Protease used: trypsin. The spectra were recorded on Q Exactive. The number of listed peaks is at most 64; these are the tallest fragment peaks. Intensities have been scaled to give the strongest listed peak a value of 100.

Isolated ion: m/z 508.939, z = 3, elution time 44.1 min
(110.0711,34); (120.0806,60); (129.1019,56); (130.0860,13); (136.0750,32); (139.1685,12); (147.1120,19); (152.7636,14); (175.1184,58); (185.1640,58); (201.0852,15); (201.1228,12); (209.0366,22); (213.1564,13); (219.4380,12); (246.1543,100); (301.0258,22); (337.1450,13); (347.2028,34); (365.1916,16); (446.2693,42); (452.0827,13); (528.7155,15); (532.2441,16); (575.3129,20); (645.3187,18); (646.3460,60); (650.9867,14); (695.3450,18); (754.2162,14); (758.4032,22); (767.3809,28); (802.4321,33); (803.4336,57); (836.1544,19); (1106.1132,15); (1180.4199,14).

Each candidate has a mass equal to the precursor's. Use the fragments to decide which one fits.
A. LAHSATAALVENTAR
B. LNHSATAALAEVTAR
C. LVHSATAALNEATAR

B
b and y ions that find a matching peak: 4 for A, 8 for B and 4 for C.

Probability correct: 99%
Peak labels:
y1: 175.1184
y2: 246.1543
y3: 347.2028
y4: 446.2693
y5: 575.3129
y6: 646.3460
b3: 365.1916
b7: 695.3450
H immonium: 110.0711